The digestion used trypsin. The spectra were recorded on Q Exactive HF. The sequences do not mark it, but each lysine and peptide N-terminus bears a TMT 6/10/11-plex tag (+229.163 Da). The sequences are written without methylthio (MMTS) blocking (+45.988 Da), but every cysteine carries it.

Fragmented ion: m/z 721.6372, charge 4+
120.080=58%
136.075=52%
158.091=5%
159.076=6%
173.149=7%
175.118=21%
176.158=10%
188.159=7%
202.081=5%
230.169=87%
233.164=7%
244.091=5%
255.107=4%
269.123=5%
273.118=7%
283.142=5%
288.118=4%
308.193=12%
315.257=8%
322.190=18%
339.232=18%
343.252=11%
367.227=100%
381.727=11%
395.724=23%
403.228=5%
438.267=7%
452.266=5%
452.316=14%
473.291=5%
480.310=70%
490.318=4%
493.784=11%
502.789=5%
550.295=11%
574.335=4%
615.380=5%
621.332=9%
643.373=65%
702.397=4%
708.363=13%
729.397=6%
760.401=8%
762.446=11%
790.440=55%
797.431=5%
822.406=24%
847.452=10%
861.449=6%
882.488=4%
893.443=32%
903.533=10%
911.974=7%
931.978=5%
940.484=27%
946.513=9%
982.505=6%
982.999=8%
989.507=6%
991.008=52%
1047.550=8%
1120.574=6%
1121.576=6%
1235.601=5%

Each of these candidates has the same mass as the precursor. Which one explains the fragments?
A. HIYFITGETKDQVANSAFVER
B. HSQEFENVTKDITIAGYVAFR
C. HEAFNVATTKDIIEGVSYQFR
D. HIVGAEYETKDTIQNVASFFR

HIYFITGETKDQVANSAFVER, listed as A.

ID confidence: 0.99
Peaks accounted for:
367.227 b1
230.169 whole tag
480.310 b2
643.373 b3
120.080 imm F
790.440 b4
136.075 imm Y
991.008 y16++
893.443 y8
940.484 y15++
822.406 y7
395.724 b4++
175.118 y1
339.232 a1
322.190 b3++
452.316 a2
708.363 y6
493.784 b6-H2O++
550.295 y4
762.446 a4
847.452 y13++
903.533 b5
946.513 b12++
621.332 y5
1047.550 y17++
273.118 int(ANS)
911.974 y14++
1121.576 y10 isotope
1120.574 y10
159.076 int(TG)
615.380 a3
244.091 int(DQ)
502.789 b6++
1235.601 y11
158.091 y1-NH3
202.081 int(NS)
452.266 b5++
473.291 int(KD)
403.228 y3
931.978 y15-NH3++
255.107 int(ANS-H2O)
288.118 int(TGE)
882.488 b11++
702.397 int(TKDQ)
574.335 int(TKD)